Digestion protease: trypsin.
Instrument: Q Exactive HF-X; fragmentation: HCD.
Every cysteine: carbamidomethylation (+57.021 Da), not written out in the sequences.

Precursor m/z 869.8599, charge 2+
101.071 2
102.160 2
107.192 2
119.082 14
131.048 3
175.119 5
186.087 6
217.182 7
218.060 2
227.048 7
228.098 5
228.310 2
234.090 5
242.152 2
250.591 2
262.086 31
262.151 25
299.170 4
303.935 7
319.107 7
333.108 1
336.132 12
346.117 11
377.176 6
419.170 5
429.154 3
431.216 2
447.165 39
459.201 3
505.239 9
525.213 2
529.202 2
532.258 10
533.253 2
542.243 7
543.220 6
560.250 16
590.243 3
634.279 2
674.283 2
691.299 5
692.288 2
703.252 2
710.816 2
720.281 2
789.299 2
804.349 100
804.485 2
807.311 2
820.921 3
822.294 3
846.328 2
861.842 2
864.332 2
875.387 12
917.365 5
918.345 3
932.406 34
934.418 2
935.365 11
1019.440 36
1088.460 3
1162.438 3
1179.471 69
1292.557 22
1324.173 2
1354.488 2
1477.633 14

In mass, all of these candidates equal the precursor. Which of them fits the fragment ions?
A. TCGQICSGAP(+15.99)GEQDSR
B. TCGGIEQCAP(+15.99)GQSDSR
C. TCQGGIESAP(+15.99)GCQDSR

A

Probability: 0.90
Interpreted peaks:
mz,ion
804.349,y_7
1179.471,y_11
447.165,b_4
1019.440,y_10
932.406,y_9
262.086,b_2
262.151,y_2
1292.557,y_12
560.250,b_5
1477.633,y_14
875.387,y_8
935.365,b_9
346.117,int(CGQ)
532.258,a_5
505.239,y_4
319.107,b_3
542.243,b_5-H2O
543.220,b_5-NH3
377.176,y_3
186.087,int(GQ)
234.090,a_2
691.299,y_6
175.119,y_1
419.170,a_4
917.365,b_9-H2O
299.170,int(GQI)
1162.438,y_11-NH3
459.201,int(CGQI)
429.154,b_4-H2O
918.345,b_9-NH3
590.243,y_11++
692.288,a_6
789.299,b_7-H2O
218.060,int(CG)
710.816,y_13++
864.332,b_8
703.252,b_6-NH3
720.281,b_6
807.311,b_7
101.071,immonium Q
242.152,int(QI)
846.328,b_8-H2O
634.279,y_5